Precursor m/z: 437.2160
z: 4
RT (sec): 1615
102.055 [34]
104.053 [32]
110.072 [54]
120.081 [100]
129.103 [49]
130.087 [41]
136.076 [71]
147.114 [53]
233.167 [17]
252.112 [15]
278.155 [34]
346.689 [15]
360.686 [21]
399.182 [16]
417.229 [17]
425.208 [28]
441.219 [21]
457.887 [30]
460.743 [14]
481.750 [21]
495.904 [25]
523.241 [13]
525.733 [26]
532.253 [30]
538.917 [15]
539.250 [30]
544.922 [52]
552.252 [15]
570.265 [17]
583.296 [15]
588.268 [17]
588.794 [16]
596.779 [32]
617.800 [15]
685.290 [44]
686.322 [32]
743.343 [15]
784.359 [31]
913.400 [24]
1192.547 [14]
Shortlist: {"LFNHLAHEVDEYMK": "very strong"}
Error: +6.1 ppm
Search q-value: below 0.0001
Annotation: 147.114 -> y1, 278.155 -> y2, 441.219 -> y3, 570.265 -> y4, 685.290 -> y5, 784.359 -> y6, 913.400 -> y7, 525.733 -> y8++, 617.800 -> y10++, 686.322 -> y11++, 457.887 -> y11+++, 743.343 -> y12++, 495.904 -> y12+++, 544.922 -> y13+++, 417.229 -> b7++, 481.750 -> b8++, 588.794 -> b10++, 129.103 -> y1-H2O, 130.087 -> y1-NH3, 552.252 -> y4-H2O, 233.167 -> a2, 252.112 -> int. NH, 399.182 -> int. FNH, 102.055 -> imm(E), 104.053 -> imm(M), 110.072 -> imm(H), 120.081 -> imm(F), 136.076 -> imm(Y)

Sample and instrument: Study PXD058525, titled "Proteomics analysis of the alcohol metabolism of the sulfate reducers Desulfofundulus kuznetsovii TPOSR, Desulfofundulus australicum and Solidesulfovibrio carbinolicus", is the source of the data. Sample details: material: cells; genotype: wild type; treatment: electron donor: ethanol; dose: 20 mM; medium: sulfate basal medium with cobalt and vitamin B12; time: mid-exponential phase. Enzyme: trypsin. How were the spectra acquired? On Orbitrap Exploris 480, using HCD.